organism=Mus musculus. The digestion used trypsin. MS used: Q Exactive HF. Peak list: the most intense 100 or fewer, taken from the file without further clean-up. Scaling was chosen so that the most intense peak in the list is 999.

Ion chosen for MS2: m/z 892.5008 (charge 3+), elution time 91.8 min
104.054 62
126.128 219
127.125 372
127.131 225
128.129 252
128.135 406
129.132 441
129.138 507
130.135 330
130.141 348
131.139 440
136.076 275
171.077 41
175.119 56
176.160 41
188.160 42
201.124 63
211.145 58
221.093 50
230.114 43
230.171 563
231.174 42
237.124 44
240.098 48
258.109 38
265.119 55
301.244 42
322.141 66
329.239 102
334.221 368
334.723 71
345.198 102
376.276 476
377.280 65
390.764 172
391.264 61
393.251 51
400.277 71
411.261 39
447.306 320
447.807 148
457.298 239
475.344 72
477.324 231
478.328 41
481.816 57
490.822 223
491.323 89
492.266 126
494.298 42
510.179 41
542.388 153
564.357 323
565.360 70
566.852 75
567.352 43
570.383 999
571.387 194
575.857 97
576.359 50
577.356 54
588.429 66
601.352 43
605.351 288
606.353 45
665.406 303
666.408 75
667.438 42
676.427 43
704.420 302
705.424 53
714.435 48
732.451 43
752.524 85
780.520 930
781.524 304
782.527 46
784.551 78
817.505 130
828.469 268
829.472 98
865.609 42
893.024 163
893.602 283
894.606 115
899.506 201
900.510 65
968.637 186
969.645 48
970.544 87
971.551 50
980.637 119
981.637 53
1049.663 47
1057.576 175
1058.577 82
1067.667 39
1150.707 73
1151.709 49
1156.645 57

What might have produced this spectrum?
[TMT6plex]-VAGLPLISSTYGMVSAAYTSTK[TMT6plex]
Match probability: 99%

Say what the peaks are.
- b4, 570.383
- b6, 780.520
- whole tag, 230.171
- reporter, 129.138
- y1, 376.276
- reporter, 129.132
- reporter, 131.139
- reporter, 128.135
- reporter, 127.125
- reporter, 130.141
- reporter, 130.135
- y3, 564.357
- b6 13C, 781.524
- y4, 665.406
- Imm-Y, 136.076
- y5, 828.469
- reporter, 128.129
- b3, 457.298
- y2, 477.324
- reporter, 127.131
- reporter, 126.128
- y6, 899.506
- b4 13C, 571.387
- y8, 1057.576
- a4, 542.388
- b8, 980.637
- b1, 329.239
- y5 13C, 829.472
- y7, 970.544
- a6, 752.524
- y8 13C, 1058.577
- y4 13C, 666.408
- b10-H2O, 1150.707
- b2, 400.277
- y3 13C, 565.360
- int. TYG, 322.141
- y6 13C, 900.510
- y1 13C, 377.280
- int. IS, 201.124
- Imm-M, 104.054
- int. LP, 211.145
- y9, 1156.645
- int. TY, 265.119
- b8 13C, 981.637
- int. YG, 221.093
- y7 13C, 971.551
- b10-H2O 13C, 1151.709
- b9-H2O, 1049.663
- b6 13C2, 782.527
- int. TY-CO, 237.124
- int. SAA, 230.114
- b5, 667.438
- whole tag 13C, 231.174
- a1, 301.244
- y2 13C, 478.328
- int. PLIS, 411.261
- b9, 1067.667

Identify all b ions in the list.
b1, b2, b3, b4, b5, b6, b8 and b9.

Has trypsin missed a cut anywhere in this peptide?
None present.

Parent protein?
Perilipin-3 (Plin3, Q9DBG5), residues 29 to 50.

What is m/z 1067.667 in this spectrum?
The ion b9 accounts for m/z 1067.667: the first 9 residues (VAGLPLISS), charge 1+.